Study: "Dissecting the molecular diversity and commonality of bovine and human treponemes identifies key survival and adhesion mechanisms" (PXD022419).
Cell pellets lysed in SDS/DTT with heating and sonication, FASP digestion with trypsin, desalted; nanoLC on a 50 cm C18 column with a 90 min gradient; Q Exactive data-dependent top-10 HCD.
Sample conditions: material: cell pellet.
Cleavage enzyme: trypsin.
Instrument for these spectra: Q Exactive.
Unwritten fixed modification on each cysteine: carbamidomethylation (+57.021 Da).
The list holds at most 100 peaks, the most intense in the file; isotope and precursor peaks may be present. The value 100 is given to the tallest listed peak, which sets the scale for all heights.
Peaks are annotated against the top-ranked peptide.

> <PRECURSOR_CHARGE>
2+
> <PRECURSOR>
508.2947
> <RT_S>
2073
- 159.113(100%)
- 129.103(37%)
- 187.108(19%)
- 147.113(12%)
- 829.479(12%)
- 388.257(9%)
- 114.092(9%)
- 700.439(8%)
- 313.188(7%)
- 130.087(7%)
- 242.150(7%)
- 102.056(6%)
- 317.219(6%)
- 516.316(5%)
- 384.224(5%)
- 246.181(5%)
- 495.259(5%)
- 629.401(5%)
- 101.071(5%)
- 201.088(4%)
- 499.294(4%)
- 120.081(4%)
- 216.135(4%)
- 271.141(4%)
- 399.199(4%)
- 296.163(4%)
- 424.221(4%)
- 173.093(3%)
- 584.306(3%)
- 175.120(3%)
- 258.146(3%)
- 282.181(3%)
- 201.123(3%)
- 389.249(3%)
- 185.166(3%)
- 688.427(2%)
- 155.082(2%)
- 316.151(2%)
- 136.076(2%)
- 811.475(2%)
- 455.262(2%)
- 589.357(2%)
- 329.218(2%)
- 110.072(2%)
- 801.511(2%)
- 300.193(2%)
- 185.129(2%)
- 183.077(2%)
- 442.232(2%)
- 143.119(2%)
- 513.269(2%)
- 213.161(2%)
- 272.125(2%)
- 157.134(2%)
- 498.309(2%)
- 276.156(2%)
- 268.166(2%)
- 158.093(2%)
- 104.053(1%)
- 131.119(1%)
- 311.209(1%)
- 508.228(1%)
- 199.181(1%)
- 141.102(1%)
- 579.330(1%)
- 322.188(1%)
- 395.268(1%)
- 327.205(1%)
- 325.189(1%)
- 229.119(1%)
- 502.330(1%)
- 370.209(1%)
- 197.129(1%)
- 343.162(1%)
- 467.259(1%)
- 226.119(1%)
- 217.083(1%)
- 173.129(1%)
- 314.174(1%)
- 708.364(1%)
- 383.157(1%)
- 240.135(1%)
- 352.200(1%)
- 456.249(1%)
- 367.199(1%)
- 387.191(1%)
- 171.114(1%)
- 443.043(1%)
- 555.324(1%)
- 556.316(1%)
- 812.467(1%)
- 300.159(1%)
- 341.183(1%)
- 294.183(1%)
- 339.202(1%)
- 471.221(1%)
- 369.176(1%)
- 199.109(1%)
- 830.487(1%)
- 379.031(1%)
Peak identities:
* 147.113 = y1 +K
* 246.181 = y2 +V
* 317.219 = y3 +A
* 388.257 = y4 +A
* 516.316 = y5 +Q
* 629.401 = y6 +L
* 700.439 = y7 +A
* 829.479 = y8 +E
* 187.108 = b2 +SV
* 316.151 = b3 +E
* 387.191 = b4 +A
* 129.103 = y1-18
* 130.087 = y1-17
* 300.193 = y3-17
* 811.475 = y8-18
* 369.176 = b4-18
* 159.113 = a2
* 499.294 = parent-18^2
* 143.119 = internal AV-28
* 157.134 = internal AL-28
* 171.114 = internal AV
* 173.093 = internal EA-28
* 183.077 = internal EA-18
* 185.129 = internal AL
* 201.088 = internal EA
* 201.123 = internal VE-28
* 229.119 = internal VE
* 242.150 = internal LQ
* 271.141 = internal QAA
* 296.163 = internal EAL-18
* 300.159 = internal VEA
* 313.188 = internal ALQ
* 314.174 = internal EAL
* 370.209 = internal QAAV
* 384.224 = internal ALQA
* 442.232 = internal EALQ
* 101.071 = immonium Q
* 102.056 = immonium E
* 830.487 = y8 M+1
Potential peptides:
* SVEALQAAVK (99%)
Calculated mass: 1014.5710 Da | Precursor error: +3.8 ppm | Matched intensity: 74% | Protein match: Manganese transporter (troA, A0A0B7GTA8) | Position in protein: 255-264
Likely also present: SKIVSLIEK [z=2] - b2 216.135, y2 276.156, b3 329.218, y5 589.357, y6 688.427, y7 801.511